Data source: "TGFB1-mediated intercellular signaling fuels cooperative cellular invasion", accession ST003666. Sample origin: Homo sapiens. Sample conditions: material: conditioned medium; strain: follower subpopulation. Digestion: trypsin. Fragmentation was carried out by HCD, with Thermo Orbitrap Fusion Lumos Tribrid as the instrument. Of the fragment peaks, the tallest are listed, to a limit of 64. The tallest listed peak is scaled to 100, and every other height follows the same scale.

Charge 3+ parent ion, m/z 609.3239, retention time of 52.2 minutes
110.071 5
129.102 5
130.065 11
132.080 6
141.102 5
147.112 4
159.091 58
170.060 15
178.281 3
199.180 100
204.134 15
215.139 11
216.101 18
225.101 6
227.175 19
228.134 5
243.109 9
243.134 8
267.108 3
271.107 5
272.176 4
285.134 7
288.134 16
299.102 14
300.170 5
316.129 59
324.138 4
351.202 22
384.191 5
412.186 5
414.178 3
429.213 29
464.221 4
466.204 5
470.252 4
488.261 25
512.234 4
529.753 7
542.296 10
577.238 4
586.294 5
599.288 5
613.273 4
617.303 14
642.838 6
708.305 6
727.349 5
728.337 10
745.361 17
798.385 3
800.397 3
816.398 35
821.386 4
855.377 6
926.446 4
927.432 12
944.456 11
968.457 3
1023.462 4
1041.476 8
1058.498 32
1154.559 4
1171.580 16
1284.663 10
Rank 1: LIWELLNQAQEHFGK - near certain
Monoisotopic mass: 1824.9523 Da
Precursor mass error: -1.3 ppm
Explained intensity: 83%
Measured neutral mass: 1824.950 Da
Stretches of unproven order: W3-E4
Assigned peaks: y1 = 147.11, y2 = 204.13, y3 = 351.20, y4 = 488.26, y5 = 617.30, y6 = 745.36, y7 = 816.40, y8 = 944.46, y9 = 1058.50, y9 2+ = 529.75, y10 = 1171.58, y10 2+ = 586.29, y11 = 1284.66, y11 2+ = 642.84, y13 2+ = 800.40, b2 = 227.18, b4 = 542.30, y1-H2O = 129.10, y4-H2O = 470.25, y5-H2O = 599.29, y6-H2O = 727.35, y6-NH3 = 728.34, y7-H2O = 798.39, y8-H2O = 926.45, y8-NH3 = 927.43, y8-NH3 2+ = 464.22, y9-NH3 = 1041.48, y10-NH3 = 1154.56, a2 = 199.18, internal EL-CO = 215.14, internal LN = 228.13, internal NQ = 243.11, internal EL = 243.13, internal EH = 267.11, internal IW-CO = 272.18, internal HF = 285.13, internal WE-CO = 288.13, internal IW = 300.17, internal WE = 316.13, internal EHF = 414.18, internal IWE = 429.21, internal AQEH = 466.20, immonium H = 110.07, immonium W = 159.09